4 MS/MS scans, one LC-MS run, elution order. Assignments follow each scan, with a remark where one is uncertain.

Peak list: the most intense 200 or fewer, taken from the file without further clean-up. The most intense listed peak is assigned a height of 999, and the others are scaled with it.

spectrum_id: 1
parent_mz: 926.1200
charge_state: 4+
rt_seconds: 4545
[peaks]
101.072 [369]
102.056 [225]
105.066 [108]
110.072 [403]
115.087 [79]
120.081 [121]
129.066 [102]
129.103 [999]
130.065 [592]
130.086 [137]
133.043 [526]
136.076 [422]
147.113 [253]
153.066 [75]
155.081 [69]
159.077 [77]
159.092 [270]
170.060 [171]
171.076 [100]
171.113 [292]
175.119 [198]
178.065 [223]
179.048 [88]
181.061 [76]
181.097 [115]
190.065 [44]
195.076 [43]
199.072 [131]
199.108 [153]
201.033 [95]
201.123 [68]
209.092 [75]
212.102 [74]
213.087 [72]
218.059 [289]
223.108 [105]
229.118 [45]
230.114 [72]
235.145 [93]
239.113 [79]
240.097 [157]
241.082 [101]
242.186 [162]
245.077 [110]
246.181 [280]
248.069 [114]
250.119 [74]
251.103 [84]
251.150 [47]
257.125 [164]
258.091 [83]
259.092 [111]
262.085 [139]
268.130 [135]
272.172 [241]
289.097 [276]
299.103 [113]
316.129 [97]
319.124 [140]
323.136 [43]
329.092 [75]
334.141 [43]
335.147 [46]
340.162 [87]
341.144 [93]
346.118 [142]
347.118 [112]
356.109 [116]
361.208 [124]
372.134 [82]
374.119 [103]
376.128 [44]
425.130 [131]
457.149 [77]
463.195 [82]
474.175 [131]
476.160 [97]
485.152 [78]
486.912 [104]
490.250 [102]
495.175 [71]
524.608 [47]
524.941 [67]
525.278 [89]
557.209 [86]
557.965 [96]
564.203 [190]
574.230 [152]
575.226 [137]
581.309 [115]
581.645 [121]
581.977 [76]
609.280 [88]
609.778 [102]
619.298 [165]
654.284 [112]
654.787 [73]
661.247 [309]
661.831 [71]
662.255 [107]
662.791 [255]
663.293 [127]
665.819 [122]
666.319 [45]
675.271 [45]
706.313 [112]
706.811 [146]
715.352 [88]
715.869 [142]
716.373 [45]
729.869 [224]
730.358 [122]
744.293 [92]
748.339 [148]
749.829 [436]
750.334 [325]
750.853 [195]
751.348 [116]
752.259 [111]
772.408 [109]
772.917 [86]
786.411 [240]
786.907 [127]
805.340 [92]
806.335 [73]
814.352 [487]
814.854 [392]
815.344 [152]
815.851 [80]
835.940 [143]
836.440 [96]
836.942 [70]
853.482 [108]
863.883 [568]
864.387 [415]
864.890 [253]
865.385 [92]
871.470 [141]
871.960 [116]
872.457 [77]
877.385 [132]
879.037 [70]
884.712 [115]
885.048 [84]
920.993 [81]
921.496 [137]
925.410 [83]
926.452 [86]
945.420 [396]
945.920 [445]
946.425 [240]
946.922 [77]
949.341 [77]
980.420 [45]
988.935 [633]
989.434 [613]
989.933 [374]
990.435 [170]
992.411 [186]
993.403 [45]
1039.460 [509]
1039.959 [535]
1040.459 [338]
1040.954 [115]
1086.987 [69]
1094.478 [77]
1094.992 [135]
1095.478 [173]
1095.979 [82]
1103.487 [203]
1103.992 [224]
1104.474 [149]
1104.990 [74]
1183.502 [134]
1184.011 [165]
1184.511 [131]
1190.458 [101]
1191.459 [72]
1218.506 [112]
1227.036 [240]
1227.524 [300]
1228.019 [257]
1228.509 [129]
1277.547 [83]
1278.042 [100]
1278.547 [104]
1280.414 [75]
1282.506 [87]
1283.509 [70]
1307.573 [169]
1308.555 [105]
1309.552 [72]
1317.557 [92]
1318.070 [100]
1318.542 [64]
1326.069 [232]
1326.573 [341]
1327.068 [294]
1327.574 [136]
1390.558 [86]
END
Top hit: GC(+57.02)QQTC(+57.02)WEPTSC(+57.02)QTSYVESSPC(+57.02)QTSC(+57.02)YRPR picked at isotope +1
Confidence in the match: 80%
Other possibilities: GC(+57.02)QQ(+0.98)TC(+57.02)WEPTSC(+57.02)QTSYVESSPC(+57.02)QTSC(+57.02)YRPR, probability 10%
The extra dalton could be deamidation or an isotope peak.
Measured neutral mass: 3700.451 Da (M+1 peak)
Assignments (top candidate): 988.935 -> y16++, 989.434 -> y16++ 13C, 863.883 -> y14++, 1039.959 -> y17++ 13C, 133.043 -> Imm-C(cam), 1039.460 -> y17++, 814.352 -> y13++, 945.920 -> y15++ 13C, 749.829 -> y12++, 136.076 -> Imm-Y, 864.387 -> y14++ 13C, 945.420 -> y15++, 814.854 -> y13++ 13C, 989.933 -> y16++ 13C2, 101.072 -> Imm-Q, 1326.573 -> y22++ 13C, 1040.459 -> y17++ 13C2, 750.334 -> y12++ 13C, 1327.068 -> y22++ 13C2, 218.059 -> b2, 159.092 -> Imm-W, 864.890 -> y14++ 13C2, 272.172 -> y2, 946.425 -> y15++ 13C2, 1326.069 -> y22++, 102.056 -> Imm-E, 1103.992 -> y18++ 13C, 1103.487 -> y18++, 175.119 -> y1, 990.435 -> y16++ 13C3, 1307.573 -> y10-NH3, 1184.011 -> y19++ 13C, 574.230 -> internal PTSC(+57.02)Q, 706.811 -> y11++ 13C, 346.118 -> b3, 1327.574 -> y22++ 13C3, 1183.502 -> y19++, 1184.511 -> y19++ 13C2, 474.175 -> b4, 1040.954 -> y17++ 13C3, 1218.506 -> y20-NH3++, 706.313 -> y11++, 654.284 -> y10-NH3++, 1278.547 -> y21++ 13C2, 1278.042 -> y21++ 13C, 476.160 -> internal C(+57.02)WE, 1317.557 -> y22-NH3++, 805.340 -> y13-H2O++, 865.385 -> y14++ 13C3, 557.209 -> b5-H2O, 1277.547 -> y21++, 457.149 -> b4-NH3, 1094.478 -> y18-H2O++, 946.922 -> y15++ 13C3, 329.092 -> b3-NH3, 654.787 -> y10-NH3++ 13C, 980.420 -> y16-NH3++, 190.065 -> a2, 376.128 -> internal SC(+57.02)Q

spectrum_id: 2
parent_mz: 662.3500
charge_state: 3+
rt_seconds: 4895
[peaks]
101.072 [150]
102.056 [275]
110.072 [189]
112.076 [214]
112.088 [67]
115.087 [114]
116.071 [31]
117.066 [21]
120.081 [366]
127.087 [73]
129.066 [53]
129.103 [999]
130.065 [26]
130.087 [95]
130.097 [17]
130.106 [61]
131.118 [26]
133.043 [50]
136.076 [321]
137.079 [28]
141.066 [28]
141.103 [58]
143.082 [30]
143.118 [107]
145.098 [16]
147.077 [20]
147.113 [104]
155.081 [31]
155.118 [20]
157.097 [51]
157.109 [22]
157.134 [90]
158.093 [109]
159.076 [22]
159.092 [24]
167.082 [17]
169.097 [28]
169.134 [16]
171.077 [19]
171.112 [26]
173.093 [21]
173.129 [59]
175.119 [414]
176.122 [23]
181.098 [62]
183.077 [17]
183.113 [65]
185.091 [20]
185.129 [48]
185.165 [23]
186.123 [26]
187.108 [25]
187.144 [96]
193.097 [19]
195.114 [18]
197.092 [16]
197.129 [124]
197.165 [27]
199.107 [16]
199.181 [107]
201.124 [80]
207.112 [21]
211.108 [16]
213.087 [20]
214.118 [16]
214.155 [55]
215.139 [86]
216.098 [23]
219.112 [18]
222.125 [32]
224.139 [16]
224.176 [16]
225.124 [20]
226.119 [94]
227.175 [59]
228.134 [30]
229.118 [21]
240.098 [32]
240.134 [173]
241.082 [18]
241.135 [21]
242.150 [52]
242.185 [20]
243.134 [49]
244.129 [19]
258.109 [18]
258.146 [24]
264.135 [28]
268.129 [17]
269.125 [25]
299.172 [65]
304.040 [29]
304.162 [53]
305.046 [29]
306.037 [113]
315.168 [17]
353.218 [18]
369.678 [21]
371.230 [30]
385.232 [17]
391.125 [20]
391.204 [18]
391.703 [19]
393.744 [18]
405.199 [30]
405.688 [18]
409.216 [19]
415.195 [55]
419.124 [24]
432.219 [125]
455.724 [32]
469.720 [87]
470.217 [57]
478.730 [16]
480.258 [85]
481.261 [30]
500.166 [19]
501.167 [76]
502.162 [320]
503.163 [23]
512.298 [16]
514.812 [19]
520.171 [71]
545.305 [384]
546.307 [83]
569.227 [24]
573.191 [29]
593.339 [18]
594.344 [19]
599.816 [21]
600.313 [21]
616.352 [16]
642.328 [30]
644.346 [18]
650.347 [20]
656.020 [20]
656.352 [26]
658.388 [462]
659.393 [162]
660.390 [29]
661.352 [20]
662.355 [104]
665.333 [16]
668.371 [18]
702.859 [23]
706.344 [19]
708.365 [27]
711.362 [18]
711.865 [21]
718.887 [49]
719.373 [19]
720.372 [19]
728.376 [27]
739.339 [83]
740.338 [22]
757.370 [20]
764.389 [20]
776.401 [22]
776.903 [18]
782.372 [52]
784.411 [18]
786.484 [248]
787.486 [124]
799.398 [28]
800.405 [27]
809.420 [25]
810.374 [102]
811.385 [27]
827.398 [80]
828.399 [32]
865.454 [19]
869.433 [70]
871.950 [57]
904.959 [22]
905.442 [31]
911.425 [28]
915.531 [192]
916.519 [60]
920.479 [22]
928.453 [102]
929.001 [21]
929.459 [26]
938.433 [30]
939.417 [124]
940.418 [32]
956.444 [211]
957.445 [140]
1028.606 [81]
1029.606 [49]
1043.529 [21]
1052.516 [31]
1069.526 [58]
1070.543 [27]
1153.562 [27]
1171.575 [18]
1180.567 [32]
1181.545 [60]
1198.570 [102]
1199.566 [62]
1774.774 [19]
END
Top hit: QLERDNAELEKLIQER picked at isotope +1
Confidence in the match: 90%
Bonds covered: 11 of 15 | Measured neutral mass: 1984.028 Da (M+1 peak) | Order not fixed by the main ion series: Q1-L2, E3-D5, N6-A7
Assignments: 658.388 -> y5, 175.119 -> y1, 545.305 -> y4, 102.056 -> Imm-E, 786.484 -> y6, 956.444 -> b8, 915.531 -> y7, 659.393 -> y5 13C, 101.072 -> a1, 957.445 -> b8 13C, 432.219 -> y3, 787.486 -> y6 13C, 939.417 -> b8-NH3, 158.093 -> y1-NH3, 810.374 -> b7-NH3, 1198.570 -> b10, 928.453 -> a8, 469.720 -> b8-H2O++, 546.307 -> y4 13C, 739.339 -> b6-NH3, 1028.606 -> y8, 827.398 -> b7, 112.088 -> Imm-R-NH3, 1199.566 -> b10 13C, 1181.545 -> b10-NH3, 1069.526 -> b9, 470.217 -> b8-H2O++ 13C, 871.950 -> y14++, 415.195 -> y3-NH3, 214.155 -> a2, 304.162 -> y2, 242.150 -> b2, 1029.606 -> y8 13C, 1180.567 -> b10-H2O, 940.418 -> b8-NH3 13C, 828.399 -> b7 13C, 371.230 -> internal LEK, 405.199 -> b7-H2O++, 938.433 -> b8-H2O, 642.328 -> b5, 811.385 -> b7-NH3 13C, 656.352 -> precursor-H2O+++ 13C, 929.459 -> a8 13C, 176.122 -> y1 13C, 157.109 -> y1-H2O, 740.338 -> b6-NH3 13C, 711.865 -> b12-NH3++, 369.678 -> b6-H2O++, 656.020 -> precursor-H2O+++, 225.124 -> b2-NH3, 514.812 -> y8++, 720.372 -> b12++, 405.688 -> b7-NH3++, 353.218 -> internal LEK-H2O, 393.744 -> y6++, 385.232 -> y6-NH3++, 478.730 -> b8++, 224.139 -> b2-H2O

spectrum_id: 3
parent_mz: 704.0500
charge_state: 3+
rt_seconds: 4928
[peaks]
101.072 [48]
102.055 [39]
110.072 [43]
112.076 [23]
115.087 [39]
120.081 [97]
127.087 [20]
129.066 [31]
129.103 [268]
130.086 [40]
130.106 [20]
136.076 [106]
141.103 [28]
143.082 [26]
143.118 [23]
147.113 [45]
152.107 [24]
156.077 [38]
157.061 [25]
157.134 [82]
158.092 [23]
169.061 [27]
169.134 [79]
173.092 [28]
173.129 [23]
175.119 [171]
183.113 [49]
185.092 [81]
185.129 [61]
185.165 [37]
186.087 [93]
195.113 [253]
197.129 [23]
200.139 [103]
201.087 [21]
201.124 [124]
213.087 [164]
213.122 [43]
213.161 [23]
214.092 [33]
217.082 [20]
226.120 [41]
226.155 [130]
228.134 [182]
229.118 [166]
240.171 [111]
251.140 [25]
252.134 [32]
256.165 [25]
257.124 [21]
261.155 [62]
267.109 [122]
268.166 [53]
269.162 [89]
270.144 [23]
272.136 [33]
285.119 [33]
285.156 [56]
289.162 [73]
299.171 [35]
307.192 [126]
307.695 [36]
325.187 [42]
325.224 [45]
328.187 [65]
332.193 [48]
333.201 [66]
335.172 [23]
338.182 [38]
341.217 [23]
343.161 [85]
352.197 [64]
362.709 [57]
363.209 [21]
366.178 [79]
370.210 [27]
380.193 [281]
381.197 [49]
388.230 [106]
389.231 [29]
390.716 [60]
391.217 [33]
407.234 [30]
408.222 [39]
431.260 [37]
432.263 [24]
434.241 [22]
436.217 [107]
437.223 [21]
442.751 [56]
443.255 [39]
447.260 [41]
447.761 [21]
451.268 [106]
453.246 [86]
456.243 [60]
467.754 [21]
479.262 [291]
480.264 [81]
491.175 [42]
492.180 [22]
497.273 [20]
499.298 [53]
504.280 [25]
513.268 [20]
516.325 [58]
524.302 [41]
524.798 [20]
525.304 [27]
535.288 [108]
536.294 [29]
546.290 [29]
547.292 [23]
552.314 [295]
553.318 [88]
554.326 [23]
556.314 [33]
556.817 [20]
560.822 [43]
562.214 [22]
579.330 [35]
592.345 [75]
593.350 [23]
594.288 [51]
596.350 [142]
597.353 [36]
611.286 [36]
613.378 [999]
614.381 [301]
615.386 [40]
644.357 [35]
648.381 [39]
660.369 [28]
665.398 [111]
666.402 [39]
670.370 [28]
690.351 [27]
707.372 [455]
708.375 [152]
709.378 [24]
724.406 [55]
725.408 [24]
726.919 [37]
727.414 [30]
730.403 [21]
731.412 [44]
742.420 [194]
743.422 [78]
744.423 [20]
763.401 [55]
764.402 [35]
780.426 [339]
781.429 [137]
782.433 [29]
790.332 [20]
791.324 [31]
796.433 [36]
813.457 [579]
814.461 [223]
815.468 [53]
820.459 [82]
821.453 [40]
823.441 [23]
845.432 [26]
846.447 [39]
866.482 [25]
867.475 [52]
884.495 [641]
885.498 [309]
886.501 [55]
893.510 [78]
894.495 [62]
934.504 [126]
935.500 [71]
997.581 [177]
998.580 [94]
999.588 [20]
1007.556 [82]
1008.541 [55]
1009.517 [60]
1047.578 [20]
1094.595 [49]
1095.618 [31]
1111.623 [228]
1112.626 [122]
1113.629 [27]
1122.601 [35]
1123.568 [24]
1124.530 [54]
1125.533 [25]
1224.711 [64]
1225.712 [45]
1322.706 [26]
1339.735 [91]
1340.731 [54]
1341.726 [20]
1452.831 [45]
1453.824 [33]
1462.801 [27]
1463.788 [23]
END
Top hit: (+42.01)-M(+15.99)IAGQVLDINLAAEPKVNR
Confidence in the match: 99%
Bonds covered: 13 of 18 | Measured neutral mass: 2109.128 Da | Order not fixed by the main ion series: M1-V6
Assignments: 613.378 -> y5, 884.495 -> y8, 813.457 -> y7, 885.498 -> y8 13C, 614.381 -> y5 13C, 1111.623 -> y10, 814.461 -> y7 13C, 742.420 -> y6, 997.581 -> y9, 175.119 -> y1, 596.350 -> y5-NH3, 307.192 -> y5++, 1112.626 -> y10 13C, 388.230 -> y3, 998.580 -> y9 13C, 1339.735 -> y12, 343.161 -> internal DIN, 743.422 -> y6 13C, 289.162 -> y2, 328.187 -> internal VLD, 1224.711 -> y11, 456.243 -> internal QVLD, 516.325 -> y4, 362.709 -> y6-H2O++, 442.751 -> y8++, 285.156 -> internal GQV, 886.501 -> y8 13C2, 724.406 -> y6-H2O, 1340.731 -> y12 13C, 815.468 -> y7 13C2, 499.298 -> y9++, 867.475 -> y8-NH3, 1094.595 -> y10-NH3, 101.072 -> Imm-Q, 1225.712 -> y11 13C, 1452.831 -> y13, 325.224 -> internal PKV, 615.386 -> y5 13C2, 443.255 -> y8++ 13C, 102.055 -> Imm-E, 726.919 -> y13++, 597.353 -> y5-NH3 13C, 307.695 -> y5++ 13C, 796.433 -> y7-NH3, 299.171 -> internal NLA, 556.314 -> y10++, 1453.824 -> y13 13C, 272.136 -> y2-NH3, 727.414 -> y13++ 13C, 407.234 -> y7++, 389.231 -> y3 13C, 670.370 -> y12++, 1113.629 -> y10 13C2, 370.210 -> internal IAGQ, 1322.706 -> y12-NH3, 866.482 -> y8-H2O, 256.165 -> internal LAA, 725.408 -> y6-H2O 13C, 158.092 -> y1-NH3, 341.217 -> internal QVL, 434.241 -> y8-NH3++, 257.124 -> internal AGQ, 363.209 -> y6-H2O++ 13C, 744.423 -> y6 13C2, 1341.726 -> y12 13C2, 999.588 -> y9 13C2, 556.817 -> y10++ 13C

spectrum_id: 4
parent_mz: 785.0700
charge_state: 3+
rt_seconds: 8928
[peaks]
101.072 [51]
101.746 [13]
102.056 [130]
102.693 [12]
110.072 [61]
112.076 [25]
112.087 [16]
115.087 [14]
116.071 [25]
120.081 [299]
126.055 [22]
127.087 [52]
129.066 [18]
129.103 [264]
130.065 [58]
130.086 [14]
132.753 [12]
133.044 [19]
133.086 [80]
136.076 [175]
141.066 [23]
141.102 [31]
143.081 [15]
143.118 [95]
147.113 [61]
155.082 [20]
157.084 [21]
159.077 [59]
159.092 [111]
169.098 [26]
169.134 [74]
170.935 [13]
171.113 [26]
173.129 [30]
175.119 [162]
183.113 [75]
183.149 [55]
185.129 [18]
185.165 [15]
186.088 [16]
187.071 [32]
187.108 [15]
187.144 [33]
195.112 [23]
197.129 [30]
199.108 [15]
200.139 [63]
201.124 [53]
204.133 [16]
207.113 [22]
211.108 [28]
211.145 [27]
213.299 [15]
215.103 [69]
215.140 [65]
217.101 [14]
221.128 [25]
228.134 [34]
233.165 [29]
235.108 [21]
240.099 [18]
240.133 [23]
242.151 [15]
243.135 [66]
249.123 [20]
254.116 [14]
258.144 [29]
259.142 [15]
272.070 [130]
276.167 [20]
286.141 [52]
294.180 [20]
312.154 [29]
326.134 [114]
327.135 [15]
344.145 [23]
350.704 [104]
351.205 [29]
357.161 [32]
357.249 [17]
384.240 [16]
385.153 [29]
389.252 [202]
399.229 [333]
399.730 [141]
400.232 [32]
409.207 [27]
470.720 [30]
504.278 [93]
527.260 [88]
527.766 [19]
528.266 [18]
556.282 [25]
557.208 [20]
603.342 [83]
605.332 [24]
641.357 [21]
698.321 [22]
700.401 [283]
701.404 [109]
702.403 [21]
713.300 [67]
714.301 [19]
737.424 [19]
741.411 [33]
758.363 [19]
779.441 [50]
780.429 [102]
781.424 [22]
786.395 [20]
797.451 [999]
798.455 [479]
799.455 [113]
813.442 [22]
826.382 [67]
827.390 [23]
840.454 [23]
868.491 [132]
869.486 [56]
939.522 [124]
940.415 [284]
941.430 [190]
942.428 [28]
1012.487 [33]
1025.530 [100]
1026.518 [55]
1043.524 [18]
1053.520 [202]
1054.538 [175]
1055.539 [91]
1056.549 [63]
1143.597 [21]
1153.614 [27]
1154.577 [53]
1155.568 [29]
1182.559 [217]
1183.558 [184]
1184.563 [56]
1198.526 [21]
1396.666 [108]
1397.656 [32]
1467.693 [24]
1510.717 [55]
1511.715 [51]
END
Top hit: C(+57.02)QLGDRLNIEVDAAPPVDLTR picked at isotope +1
Confidence in the match: 90%
Bonds covered: 10 of 20 | Measured neutral mass: 2352.188 Da (M+1 peak) | Order not fixed by the main ion series: C1-E10, V11-D12
Assignments: 797.451 -> y7, 798.455 -> y7 13C, 399.229 -> y7++, 700.401 -> y6, 1182.559 -> b10-NH3, 389.252 -> y3, 1053.520 -> b9-NH3, 1183.558 -> b10-NH3 13C, 175.119 -> y1, 399.730 -> y7++ 13C, 868.491 -> y8, 102.056 -> Imm-E, 272.070 -> b2-NH3, 939.522 -> y9, 326.134 -> internal EVD-H2O, 799.455 -> y7 13C2, 701.404 -> y6 13C, 1396.666 -> b12-NH3, 350.704 -> y6++, 780.429 -> y7-NH3, 143.118 -> internal LG-CO, 504.278 -> y4, 527.260 -> b9-NH3++, 603.342 -> y5, 169.134 -> internal PV-CO, 215.103 -> internal VD, 826.382 -> b7-NH3, 713.300 -> b6-NH3, 243.135 -> internal IE, 215.140 -> internal LT, 200.139 -> internal LN-CO, 159.077 -> internal DA-CO, 1184.563 -> b10-NH3 13C2, 286.141 -> internal LGD, 101.072 -> Imm-Q, 779.441 -> y7-H2O, 228.134 -> internal LN, 187.144 -> internal LT-CO, 187.071 -> internal DA, 357.161 -> b6-NH3++, 400.232 -> y7++ 13C2, 141.102 -> internal AP-CO, 197.129 -> internal PV, 470.720 -> b8-NH3++, 312.154 -> internal PVD, 351.205 -> y6++ 13C, 385.153 -> b3-NH3, 409.207 -> internal PPVD, 1153.614 -> y11, 169.098 -> internal AP, 171.113 -> internal LG, 1467.693 -> b13-NH3, 827.390 -> b7-NH3 13C, 195.112 -> internal PP, 344.145 -> internal EVD, 240.133 -> internal AAP, 702.403 -> y6 13C2, 294.180 -> internal PPV, 557.208 -> b5-NH3, 276.167 -> y2, 133.044 -> a1, 527.766 -> b9-NH3++ 13C, 714.301 -> b6-NH3 13C, 528.266 -> b9-NH3++ 13C2, 112.087 -> Imm-R-NH3, 242.151 -> internal QL, 187.108 -> internal VD-CO, 259.142 -> y2-NH3, 143.081 -> internal AA, 327.135 -> internal EVD-H2O 13C, 115.087 -> internal AA-CO

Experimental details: The sample was obtained from Homo sapiens. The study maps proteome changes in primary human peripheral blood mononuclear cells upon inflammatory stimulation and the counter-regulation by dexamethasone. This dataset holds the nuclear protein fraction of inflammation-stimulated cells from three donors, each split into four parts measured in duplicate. Sample details: material: peripheral blood mononuclear cells; treatment: inflammatory stimulation; extract: nuclear proteins; method: Q Exactive LC-MS/MS. Peptides were produced with trypsin as the protease. Precursors were fragmented using HCD.